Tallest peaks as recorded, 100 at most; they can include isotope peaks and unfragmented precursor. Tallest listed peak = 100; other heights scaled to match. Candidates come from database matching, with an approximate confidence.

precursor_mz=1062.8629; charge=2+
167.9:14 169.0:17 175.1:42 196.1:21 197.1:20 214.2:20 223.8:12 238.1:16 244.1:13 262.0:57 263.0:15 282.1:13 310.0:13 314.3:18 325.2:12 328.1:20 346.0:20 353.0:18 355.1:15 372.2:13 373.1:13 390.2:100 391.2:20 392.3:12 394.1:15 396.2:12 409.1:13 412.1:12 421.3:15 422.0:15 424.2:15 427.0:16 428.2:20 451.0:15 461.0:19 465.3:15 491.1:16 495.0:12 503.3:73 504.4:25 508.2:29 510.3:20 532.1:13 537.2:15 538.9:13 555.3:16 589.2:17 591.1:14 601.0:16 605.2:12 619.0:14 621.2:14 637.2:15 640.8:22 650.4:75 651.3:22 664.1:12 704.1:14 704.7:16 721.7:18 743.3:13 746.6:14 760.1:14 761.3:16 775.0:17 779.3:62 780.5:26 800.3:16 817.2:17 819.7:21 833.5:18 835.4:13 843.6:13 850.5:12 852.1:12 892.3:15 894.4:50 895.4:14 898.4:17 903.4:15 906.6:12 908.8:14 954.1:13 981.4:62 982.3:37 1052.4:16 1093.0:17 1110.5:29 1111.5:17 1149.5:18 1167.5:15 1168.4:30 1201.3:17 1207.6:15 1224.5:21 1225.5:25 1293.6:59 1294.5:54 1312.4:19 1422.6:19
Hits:
  VNS[Phospho]S[Phospho]GES[Phospho]GGESDEFLQSR: high
Modifications: phosphorylation on S3, phosphorylation on S4 and phosphorylation on S7
Error: -0.5 ppm
Intensity explained: 45%
Bonds covered: 13 of 17
From protein: Eukaryotic translation initiation factor 5B (Eif5b, Q05D44)
Location: 181-198
Taxon: Mus musculus
Residues the ladder does not order: V1-N2, S3-G5, E6-S7
Peak annotations: y1 (175.1) | b2-H2O (196.1) | b2 (214.2) | y2-H2O (244.1) | y2 (262.0) | a3 (353.0) | y3 (390.2) | y3 13C (391.2) | y4 (503.3) | y4 13C (504.4) | b5 (605.2) | y5 (650.4) | y5 13C (651.3) | y6 (779.3) | y6 13C (780.5) | y7 (894.4) | y7 13C (895.4) | y8 (981.4) | y8 13C (982.3) | y9 (1110.5) | y9 13C (1111.5) | y10 (1167.5) | y11 (1224.5) | y12-H3PO4 (1293.6) | y12-H3PO4 13C (1294.5) | y13-H3PO4 (1422.6)

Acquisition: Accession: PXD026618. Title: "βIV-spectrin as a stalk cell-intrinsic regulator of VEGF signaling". This one is from Mus musculus. Sample details: material: endothelial cells; extract: phosphopeptide enrichment, TiO2. Mass spectrometer used: Orbitrap Fusion Lumos. Low-resolution MS/MS; allow 0.5 m/z on fragment masses.